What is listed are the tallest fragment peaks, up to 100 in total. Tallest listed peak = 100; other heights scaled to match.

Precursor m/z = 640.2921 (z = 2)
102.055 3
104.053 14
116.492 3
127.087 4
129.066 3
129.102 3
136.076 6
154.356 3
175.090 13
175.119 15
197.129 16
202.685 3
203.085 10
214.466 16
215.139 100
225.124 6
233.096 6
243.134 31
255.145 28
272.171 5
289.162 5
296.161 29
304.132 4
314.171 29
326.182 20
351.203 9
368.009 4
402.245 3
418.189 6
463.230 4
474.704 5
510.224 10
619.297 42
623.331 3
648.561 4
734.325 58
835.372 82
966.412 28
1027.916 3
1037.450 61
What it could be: {"EIAMTN(deam)GC(cam)INR": "99%"}
Elemental formula: C50H86N16O19S2; Calculated monoisotopic mass: 1278.5697 Da; Mass error: -0.0 ppm; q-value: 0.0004; From protein: 3'-5' exoribonuclease 1 (Eri1, Q7TMF2); Taxon: Mus musculus; Measured neutral mass: 1278.570 Da
Fragment ions:
102.055: a1
104.053: M immonium
175.090: internal AM-CO
175.119: y1
203.085: internal AM
215.139: a2
225.124: b2-H2O
233.096: internal MT
243.134: b2
289.162: y2
296.161: b3-H2O
304.132: internal AMT
314.171: b3
402.245: y3
418.189: y7++
474.704: y8-H2O++
510.224: y9-H2O++
619.297: y5
734.325: y6
835.372: y7
966.412: y8
1037.450: y9

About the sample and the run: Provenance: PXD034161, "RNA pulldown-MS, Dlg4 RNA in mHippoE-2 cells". This sample is of Mus musculus origin. Recorded for this sample: strain: mHippoE-2; material: hippocampal cell line lysate; extract: RNA pulldown, streptavidin-agarose, biotin elution. Peptides were produced with trypsin as the protease. These spectra were measured on Q Exactive HF.